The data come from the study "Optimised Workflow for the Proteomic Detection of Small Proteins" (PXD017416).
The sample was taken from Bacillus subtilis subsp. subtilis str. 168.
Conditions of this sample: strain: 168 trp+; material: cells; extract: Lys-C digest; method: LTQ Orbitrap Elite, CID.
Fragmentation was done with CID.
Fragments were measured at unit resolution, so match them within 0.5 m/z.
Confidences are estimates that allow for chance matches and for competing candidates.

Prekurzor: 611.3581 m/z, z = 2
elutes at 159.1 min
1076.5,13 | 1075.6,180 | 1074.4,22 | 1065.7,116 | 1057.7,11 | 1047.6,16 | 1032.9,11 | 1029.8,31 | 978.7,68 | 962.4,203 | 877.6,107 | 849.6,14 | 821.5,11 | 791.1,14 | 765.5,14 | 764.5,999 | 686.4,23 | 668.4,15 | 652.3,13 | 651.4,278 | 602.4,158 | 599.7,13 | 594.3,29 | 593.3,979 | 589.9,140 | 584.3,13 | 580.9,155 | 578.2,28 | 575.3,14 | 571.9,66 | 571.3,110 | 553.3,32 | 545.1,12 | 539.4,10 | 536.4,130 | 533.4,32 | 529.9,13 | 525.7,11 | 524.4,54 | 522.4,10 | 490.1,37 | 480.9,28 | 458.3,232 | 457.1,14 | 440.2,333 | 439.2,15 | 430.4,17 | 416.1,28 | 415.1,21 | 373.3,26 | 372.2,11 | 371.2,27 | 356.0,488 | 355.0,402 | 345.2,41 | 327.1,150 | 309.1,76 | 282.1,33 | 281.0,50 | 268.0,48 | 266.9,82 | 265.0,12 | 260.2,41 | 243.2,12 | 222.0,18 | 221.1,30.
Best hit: [+43.0058]-LSTLIDYLLK, probability 0.90
Mods: carbamylation on the N-terminus
Formula: C57H96N12O17
Monoisotopic mass: 1220.7016 Da
Precursor error: +0.0 ppm
Bond coverage: 9 of 9
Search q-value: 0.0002
Protein match: 4-hydroxy-tetrahydrodipicolinate synthase (dapA, Q04796)
Protein positions: 25-34
Organism: Bacillus subtilis
Order taken from the database: none
Peak identities: 260.2 is y2 +LK, 373.3 is y3 +L, 536.4 is y4 +Y, 651.4 is y5 +D, 764.5 is y6 +I, 877.6 is y7 +L, 978.7 is y8 +T, 1065.7 is y9 +S, 533.4 is y9^2, 345.2 is b3 +[+43.0058]-LST, 458.3 is b4 +L, 571.3 is b5 +I, 686.4 is b6 +D, 962.4 is b8 +YL, 1075.6 is b9 +L, 480.9 is y8-H2O^2, 524.4 is y9-H2O^2, 327.1 is b3-H2O, 440.2 is b4-H2O, 553.3 is b5-H2O, 602.4 is precursor-H2O^2, 652.3 is y5 M+1, 765.5 is y6 M+1, 1076.5 is b9 M+1